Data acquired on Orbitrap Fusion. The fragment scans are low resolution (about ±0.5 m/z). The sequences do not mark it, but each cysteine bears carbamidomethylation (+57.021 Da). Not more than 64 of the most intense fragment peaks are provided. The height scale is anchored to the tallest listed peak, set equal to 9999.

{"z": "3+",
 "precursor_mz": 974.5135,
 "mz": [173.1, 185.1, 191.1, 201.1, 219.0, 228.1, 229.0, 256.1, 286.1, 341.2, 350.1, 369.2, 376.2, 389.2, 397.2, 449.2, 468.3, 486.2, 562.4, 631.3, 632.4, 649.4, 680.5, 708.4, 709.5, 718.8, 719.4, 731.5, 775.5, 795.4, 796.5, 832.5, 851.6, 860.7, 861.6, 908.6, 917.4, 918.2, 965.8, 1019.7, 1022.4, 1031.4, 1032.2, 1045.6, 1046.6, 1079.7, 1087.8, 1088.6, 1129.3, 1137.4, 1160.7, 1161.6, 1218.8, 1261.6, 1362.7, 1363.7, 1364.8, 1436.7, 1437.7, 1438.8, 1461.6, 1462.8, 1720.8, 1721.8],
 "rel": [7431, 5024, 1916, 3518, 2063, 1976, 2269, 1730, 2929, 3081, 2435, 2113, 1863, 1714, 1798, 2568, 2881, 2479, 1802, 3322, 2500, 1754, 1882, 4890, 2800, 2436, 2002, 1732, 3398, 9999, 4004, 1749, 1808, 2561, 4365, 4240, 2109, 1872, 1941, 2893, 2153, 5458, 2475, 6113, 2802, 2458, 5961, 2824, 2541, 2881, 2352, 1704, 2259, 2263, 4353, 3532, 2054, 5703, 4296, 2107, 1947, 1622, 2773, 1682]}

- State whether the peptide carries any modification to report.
  Yes, modified as follows: a heavy SILAC label on R28.

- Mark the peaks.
  185.1 = y1 +R[+10.0083]; 256.1 = y2 +A; 369.2 = y3 +I; 708.4 = y7; 795.4 = y8 +S; 908.6 = y9 +I; 1045.6 = y10 +H; 1160.7 = y11 +D; 1261.6 = y12 +T; 1362.7 = y13 +T; 832.5 = y16^2 +DSV; 1720.8 = y17 +G; 917.4 = y18^2 +L; 1031.4 = y20^2 +LN; 1087.8 = y21^2 +L; 1137.4 = y22^2 +V; 1218.8 = y23^2 +Y; 201.1 = b2 +SI; 486.2 = b5 +VDA; 649.4 = b6 +Y; 397.2 = b4-H2O; 468.3 = b5-H2O; 173.1 = a2; 631.3 = b6-H2O or y12^2; 709.5 = y7 isotope; 796.5 = y8 isotope; 1046.6 = y10 isotope; 1161.6 = y11 isotope; 1363.7 = y13 isotope; 1721.8 = y17 isotope

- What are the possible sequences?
  1. SIVDAYVLLNLGDSVTTDHISPAGNIAR[+10.0083], probability 0.99

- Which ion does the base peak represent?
  At m/z 795.4 the ion is y8, which denotes the last 8 residues (SPAGNIAR), charge 1+.